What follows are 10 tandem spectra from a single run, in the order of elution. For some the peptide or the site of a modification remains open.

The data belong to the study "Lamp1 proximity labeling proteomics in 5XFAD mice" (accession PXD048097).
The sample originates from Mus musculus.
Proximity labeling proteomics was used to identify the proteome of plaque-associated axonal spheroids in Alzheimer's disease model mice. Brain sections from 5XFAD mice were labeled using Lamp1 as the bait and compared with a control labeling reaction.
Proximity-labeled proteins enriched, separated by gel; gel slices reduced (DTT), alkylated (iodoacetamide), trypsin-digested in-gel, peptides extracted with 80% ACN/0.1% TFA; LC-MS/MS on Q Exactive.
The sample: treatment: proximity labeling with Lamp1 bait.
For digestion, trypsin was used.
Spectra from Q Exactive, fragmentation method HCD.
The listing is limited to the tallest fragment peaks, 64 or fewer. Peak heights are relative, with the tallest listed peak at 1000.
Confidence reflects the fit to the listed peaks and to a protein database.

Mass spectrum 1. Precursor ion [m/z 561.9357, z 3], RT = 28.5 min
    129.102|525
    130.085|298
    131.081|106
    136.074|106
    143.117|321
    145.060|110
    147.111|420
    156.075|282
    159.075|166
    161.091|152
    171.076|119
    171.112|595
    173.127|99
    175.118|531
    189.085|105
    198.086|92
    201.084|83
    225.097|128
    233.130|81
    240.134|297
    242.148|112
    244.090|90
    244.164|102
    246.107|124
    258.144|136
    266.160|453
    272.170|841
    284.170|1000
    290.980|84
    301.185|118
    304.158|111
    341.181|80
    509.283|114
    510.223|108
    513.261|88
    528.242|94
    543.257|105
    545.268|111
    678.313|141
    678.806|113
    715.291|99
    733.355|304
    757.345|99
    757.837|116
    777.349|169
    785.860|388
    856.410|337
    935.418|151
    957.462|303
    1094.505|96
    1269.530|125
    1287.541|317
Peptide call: LGSASSSHTSIQEN(+0.98)HK (confident, 98%)
Annotated peaks: y1-H2O = 129.102; y1-NH3 = 130.085; SA-CO internal = 131.081; a2 = 143.117; GS internal = 145.060; y1 = 147.111; SA internal = 159.075; TS-CO internal = 161.091; TS-H2O internal = 171.076; b2 = 171.112; TS internal = 189.085; SH internal = 225.097; b3-H2O = 240.134; IQ internal = 242.148; SAS internal = 246.107; b3 = 258.144; y2-H2O = 266.160; y2 = 284.170; y4-H2O = 510.223; y4 = 528.242; y12++ = 678.313; y14++ = 757.345; y15-NH3++ = 777.349; y15++ = 785.860; y7 = 856.410; y8 = 957.462; y9 = 1094.505

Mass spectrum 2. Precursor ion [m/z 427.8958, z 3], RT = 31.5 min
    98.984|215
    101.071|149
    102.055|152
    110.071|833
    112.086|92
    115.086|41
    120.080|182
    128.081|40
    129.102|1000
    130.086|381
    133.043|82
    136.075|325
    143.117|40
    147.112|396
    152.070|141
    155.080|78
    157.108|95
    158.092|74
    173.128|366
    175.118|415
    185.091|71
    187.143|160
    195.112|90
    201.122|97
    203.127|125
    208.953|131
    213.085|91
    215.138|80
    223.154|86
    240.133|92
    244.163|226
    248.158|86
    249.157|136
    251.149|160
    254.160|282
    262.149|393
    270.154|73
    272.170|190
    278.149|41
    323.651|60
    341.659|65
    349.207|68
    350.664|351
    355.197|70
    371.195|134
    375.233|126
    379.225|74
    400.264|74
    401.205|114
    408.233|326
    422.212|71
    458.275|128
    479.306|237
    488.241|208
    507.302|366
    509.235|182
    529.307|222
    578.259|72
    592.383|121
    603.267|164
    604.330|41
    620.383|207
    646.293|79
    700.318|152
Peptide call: RPPGVLH(+15.99)C(+57.02)TTK (unlikely, 30%); something else (likely, 70%)
Annotated peaks: imm(H) = 110.071; imm(R-NH3) = 112.086; y1-H2O = 129.102; y1-NH3 = 130.086; imm(C(cam)) = 133.043; y1 = 147.112; y2 = 248.158; b2 = 254.160; y3 = 349.207; b4 = 408.233; a5 = 479.306; b5 = 507.302; y4 = 509.235; b6 = 620.383

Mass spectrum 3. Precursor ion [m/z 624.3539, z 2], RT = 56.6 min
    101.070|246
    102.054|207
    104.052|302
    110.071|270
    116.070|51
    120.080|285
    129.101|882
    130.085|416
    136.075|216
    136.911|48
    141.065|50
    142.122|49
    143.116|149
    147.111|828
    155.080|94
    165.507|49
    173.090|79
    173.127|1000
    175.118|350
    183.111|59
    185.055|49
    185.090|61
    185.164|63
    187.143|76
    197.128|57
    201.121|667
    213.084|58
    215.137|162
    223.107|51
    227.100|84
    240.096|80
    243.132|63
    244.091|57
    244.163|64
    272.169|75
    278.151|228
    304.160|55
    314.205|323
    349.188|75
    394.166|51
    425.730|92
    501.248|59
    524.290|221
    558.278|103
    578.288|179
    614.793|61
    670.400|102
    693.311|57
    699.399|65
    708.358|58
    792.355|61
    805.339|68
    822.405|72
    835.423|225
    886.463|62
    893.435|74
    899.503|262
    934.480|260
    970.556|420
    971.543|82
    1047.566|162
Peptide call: SILVK(+14.02)DTQAMK (probable, 90%)
Annotated peaks: imm(Q) = 101.070; imm(M) = 104.052; y1-H2O = 129.101; y1-NH3 = 130.085; y1 = 147.111; a2 = 173.127; b2-H2O = 183.111; b2 = 201.121; y2 = 278.151; b3 = 314.205; y3 = 349.188; y9++ = 524.290; y5 = 578.288; b6 = 670.400; y6 = 693.311; y7 = 835.423; b8 = 899.503; y8 = 934.480; b9 = 970.556; y9 = 1047.566

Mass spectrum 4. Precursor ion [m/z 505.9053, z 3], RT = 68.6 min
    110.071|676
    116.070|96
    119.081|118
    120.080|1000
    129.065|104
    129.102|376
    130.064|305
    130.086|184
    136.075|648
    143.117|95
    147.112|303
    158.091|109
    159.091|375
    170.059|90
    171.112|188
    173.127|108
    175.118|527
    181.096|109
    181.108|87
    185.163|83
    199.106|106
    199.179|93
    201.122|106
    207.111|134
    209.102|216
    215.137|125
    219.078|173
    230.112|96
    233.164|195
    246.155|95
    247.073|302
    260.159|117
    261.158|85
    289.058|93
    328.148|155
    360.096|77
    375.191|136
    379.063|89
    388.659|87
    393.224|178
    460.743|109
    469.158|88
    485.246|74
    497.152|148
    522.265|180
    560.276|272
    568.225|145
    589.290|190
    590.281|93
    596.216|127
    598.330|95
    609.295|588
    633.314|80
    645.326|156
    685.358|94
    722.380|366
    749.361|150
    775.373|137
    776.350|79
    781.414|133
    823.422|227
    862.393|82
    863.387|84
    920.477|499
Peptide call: VC(+47.98)HAHPTLSEAFR (probable, 85%); something else (unlikely, 15%)
Annotated peaks: imm(H) = 110.071; imm(F) = 120.080; y1-NH3 = 158.091; y1 = 175.118; C(+47.98)HA internal = 360.096; b7-H2O++ = 388.659; y3 = 393.224; y8++ = 460.743; C(+47.98)HAH internal = 497.152; y4 = 522.265; a5 = 568.225; b5 = 596.216; y5 = 609.295; y11++ = 633.314; y6 = 722.380; y7 = 823.422; y8 = 920.477

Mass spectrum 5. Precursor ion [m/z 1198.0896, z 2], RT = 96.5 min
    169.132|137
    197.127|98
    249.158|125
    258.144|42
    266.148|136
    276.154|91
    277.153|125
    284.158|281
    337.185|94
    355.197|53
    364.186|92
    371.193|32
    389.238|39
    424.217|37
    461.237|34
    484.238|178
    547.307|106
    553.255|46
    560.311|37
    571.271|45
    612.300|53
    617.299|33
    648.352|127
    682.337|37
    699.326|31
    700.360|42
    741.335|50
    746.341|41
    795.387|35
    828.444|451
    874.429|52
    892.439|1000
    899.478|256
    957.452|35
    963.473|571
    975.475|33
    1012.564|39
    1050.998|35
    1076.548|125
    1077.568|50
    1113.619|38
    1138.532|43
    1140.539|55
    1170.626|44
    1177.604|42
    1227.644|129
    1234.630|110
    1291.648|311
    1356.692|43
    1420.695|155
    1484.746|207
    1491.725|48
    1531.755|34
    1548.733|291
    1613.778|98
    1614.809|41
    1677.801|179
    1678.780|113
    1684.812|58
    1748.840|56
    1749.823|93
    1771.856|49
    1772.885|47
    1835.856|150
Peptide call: YLSPVSAEGAQ(+0.98)GGTIAPM(+15.99)TGTIEK (confident, 99%)
Annotated peaks: PV-CO internal = 169.132; PV internal = 197.127; a2 = 249.158; y2-H2O = 258.144; SPV-H2O internal = 266.148; y2 = 276.154; b2 = 277.153; SPV internal = 284.158; PVSA internal = 355.197; b3 = 364.186; SPVS internal = 371.193; y3 = 389.238; b4 = 461.237; PVSAE internal = 484.238; y5 = 547.307; b5 = 560.311; y6 = 648.352; b7-H2O = 700.360; y7 = 795.387; y8-CH4SO = 828.444; y8-H2O = 874.429; y8 = 892.439; y9-CH4SO = 899.478; b10-H2O = 957.452; y9 = 963.473; b10 = 975.475; y10-CH4SO = 1012.564; y22-H2O++ = 1050.998; y10 = 1076.548; y12-CH4SO = 1170.626; y11 = 1177.604; y13-CH4SO = 1227.644; y12 = 1234.630; y13 = 1291.648; y14-CH4SO = 1356.692; y14 = 1420.695; y16-CH4SO = 1484.746; y15 = 1491.725; y16 = 1548.733; y17 = 1677.801; y18 = 1748.840; y19-CH4SO = 1771.856; y19 = 1835.856

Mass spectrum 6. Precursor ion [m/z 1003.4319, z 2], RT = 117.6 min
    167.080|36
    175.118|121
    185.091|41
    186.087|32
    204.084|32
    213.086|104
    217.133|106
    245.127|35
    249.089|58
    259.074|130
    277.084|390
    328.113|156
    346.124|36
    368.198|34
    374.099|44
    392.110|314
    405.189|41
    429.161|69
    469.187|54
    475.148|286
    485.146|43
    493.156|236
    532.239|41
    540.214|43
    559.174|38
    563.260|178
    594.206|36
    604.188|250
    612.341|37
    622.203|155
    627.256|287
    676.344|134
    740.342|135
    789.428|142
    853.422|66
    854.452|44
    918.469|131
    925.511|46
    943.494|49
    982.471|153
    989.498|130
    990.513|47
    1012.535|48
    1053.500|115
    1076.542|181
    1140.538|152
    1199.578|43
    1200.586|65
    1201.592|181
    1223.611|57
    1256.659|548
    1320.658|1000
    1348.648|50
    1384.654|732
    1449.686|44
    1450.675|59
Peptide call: M(+15.99)EDTEPFSAELLSAMM(+31.99)R (possible, 45%); M(+15.99)EDTEPFSAELLSAM(+31.99)MR (possible, 40%)
Localization is not certain.
Annotated peaks for the first candidate: y1 = 175.118; b2-CH4SO = 213.086; PF-CO internal = 217.133; PF internal = 245.127; a2 = 249.089; b2-H2O = 259.074; b2 = 277.084; b3-CH4SO = 328.113; EDT internal = 346.124; b3-H2O = 374.099; b3 = 392.110; b4-CH4SO = 429.161; y3 = 469.187; b4-H2O = 475.148; b4 = 493.156; PFSAE internal = 532.239; a5 = 594.206; b5-H2O = 604.188; b5 = 622.203; y5 = 627.256; y6 = 740.342; y7 = 853.422; y8 = 982.471; y9 = 1053.500; y10 = 1140.538; y12 = 1384.654

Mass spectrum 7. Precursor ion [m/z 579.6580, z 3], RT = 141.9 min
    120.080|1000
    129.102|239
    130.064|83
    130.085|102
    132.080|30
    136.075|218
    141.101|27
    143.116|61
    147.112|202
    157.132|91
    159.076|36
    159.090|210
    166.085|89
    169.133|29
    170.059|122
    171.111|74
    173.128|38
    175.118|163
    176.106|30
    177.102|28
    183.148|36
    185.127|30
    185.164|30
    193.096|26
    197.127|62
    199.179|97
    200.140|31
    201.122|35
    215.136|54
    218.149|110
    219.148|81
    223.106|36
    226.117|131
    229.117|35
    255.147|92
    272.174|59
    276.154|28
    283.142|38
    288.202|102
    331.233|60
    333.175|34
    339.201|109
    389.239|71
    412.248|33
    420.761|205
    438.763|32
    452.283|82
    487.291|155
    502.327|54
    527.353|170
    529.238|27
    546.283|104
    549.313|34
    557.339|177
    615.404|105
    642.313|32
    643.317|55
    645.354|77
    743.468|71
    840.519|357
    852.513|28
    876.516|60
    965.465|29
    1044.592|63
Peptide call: STFDKLGFPQILLEK with an M+1 precursor (confident, 99%)
Annotated peaks: imm(F) = 120.080; y1-H2O = 129.102; y1-NH3 = 130.085; y1 = 147.112; y2 = 276.154; PQI internal = 339.201; y3 = 389.239; y7-NH3++ = 412.248; y7++ = 420.761; PQIL internal = 452.283; y4 = 502.327; y5 = 615.404; y6 = 743.468; y7 = 840.519; y9 = 1044.592

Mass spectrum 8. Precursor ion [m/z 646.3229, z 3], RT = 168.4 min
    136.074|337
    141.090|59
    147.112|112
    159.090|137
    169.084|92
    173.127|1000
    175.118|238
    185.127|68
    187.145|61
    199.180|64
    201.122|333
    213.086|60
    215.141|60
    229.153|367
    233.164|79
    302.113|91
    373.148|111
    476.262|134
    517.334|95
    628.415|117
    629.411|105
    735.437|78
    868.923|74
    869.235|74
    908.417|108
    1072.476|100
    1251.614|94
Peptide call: TVDWALAEYMAFGSLLK, carrying a sodium ion in place of a proton (+21.982 Da) at an undetermined site (possible, 40%); something else (possible, 60%)
Annotated peaks: imm(Y) = 136.074; y1 = 147.112; imm(W) = 159.090; a2 = 173.127; AL internal = 185.127; y3++ = 187.145; b2 = 201.122; DW internal = 302.113; DWA internal = 373.148; y5 = 517.334; y7 = 735.437; y15++ = 868.923; b8 = 908.417; y11 = 1251.614

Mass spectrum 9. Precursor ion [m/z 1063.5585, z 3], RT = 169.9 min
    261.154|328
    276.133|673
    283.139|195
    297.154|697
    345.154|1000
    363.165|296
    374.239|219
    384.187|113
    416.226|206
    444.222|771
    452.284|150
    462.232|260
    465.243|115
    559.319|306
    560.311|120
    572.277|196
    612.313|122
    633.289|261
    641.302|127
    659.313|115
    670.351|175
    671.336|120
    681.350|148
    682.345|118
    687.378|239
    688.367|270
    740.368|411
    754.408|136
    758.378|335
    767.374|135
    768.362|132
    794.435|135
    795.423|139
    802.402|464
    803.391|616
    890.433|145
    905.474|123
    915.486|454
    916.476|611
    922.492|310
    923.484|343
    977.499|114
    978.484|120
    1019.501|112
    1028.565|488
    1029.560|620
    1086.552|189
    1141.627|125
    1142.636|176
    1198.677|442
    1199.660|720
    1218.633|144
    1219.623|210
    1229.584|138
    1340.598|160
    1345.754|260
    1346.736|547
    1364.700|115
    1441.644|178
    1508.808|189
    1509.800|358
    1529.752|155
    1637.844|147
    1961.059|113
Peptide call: FQSVPAQPGQTSPLLQYFGILLDQ(+0.98)GQLNK (possible, 50%); FQSVPAQPGQTSPLLQYFGILLDQGQ(+0.98)LNK (unlikely, 25%); something else (unlikely, 25%)
Localization is not certain.
Annotated peaks for the first candidate: y2 = 261.154; b2 = 276.133; QPG internal = 283.139; PAQ internal = 297.154; b3-H2O = 345.154; b3 = 363.165; y3 = 374.239; PGQT internal = 384.187; b4-H2O = 444.222; PLLQ internal = 452.284; b4 = 462.232; y5 = 559.319; b6-H2O = 612.313; y6-NH3 = 671.336; y6 = 688.367; b7-H2O = 740.368; b7 = 758.378; y7 = 803.391; y8 = 916.476; y9 = 1029.560; y10 = 1142.636; y11 = 1199.660; y12 = 1346.736; y13 = 1509.800; y14 = 1637.844; y17 = 1961.059

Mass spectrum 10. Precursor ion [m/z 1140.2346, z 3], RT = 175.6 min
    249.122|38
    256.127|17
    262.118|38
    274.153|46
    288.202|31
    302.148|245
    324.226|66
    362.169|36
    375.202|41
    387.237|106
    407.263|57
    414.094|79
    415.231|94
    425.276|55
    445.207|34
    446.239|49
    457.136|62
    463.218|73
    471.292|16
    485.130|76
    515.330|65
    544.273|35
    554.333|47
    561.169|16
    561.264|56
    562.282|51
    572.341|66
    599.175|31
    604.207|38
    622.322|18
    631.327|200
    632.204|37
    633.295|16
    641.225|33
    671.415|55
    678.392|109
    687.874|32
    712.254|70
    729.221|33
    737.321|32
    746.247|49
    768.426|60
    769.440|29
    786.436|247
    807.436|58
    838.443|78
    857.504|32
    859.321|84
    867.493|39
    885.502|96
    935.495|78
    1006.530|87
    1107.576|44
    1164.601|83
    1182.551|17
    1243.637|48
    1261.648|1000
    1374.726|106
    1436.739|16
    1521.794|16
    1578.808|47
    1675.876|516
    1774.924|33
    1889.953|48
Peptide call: FC(+47.98)DAFNIPLITFVDVPGFLPGTAQEYGGIIR (probable, 85%); something else (unlikely, 15%)
Annotated peaks: TF internal = 249.122; PGT internal = 256.127; FN internal = 262.118; y2 = 288.202; PGF internal = 302.148; IPL internal = 324.226; FVD internal = 362.169; FNI internal = 375.202; b3 = 414.094; PGFL internal = 415.231; PLIT internal = 425.276; AFNI internal = 446.239; a4 = 457.136; TFVD internal = 463.218; b4 = 485.130; y5 = 515.330; PLITF internal = 572.341; a5 = 604.207; y12-H2O++ = 622.322; y12++ = 631.327; b5 = 632.204; PLITFV internal = 671.415; y6 = 678.392; y13++ = 687.874; b6-NH3 = 729.221; b6 = 746.247; y7 = 807.436; y16++ = 838.443; b7 = 859.321; y8 = 935.495; y9 = 1006.530; y10 = 1107.576; y11 = 1164.601; b10 = 1182.551; y12-H2O = 1243.637; y12 = 1261.648; y13 = 1374.726; y14 = 1521.794; y15 = 1578.808; y16 = 1675.876; y17 = 1774.924; y18 = 1889.953